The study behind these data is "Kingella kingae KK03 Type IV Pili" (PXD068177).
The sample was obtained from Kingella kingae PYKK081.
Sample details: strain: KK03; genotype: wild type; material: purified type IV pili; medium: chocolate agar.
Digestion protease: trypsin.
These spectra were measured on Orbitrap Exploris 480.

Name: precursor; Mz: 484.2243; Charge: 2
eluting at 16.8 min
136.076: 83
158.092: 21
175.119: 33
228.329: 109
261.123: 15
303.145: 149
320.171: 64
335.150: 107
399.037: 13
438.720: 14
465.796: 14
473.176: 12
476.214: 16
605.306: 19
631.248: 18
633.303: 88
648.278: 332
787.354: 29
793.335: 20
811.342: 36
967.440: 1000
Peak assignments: 136.076 = Y immonium | 158.092 = y1-NH3 | 175.119 = y1 | 303.145 = b2-NH3 | 320.171 = b2 | 335.150 = y2 | 605.306 = a5 | 631.248 = y5-NH3 | 633.303 = b5 | 648.278 = y5 | 787.354 = y6-NH3 | 793.335 = b6 | 967.440 = p
Sequence: YRPSEC(cam)R [0.98]
Mods: carbamidomethylation on C6; Formula: C39H62N14O13S; Calculated mass: 966.4341 Da; Matched intensity: 90%; Bond coverage: 3 of 6; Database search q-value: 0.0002; Protein: PilA1 (pilA1, D4P8A2); Measured neutral mass: 966.434 Da; Stretches of unproven order: Y1-R2, P3-E5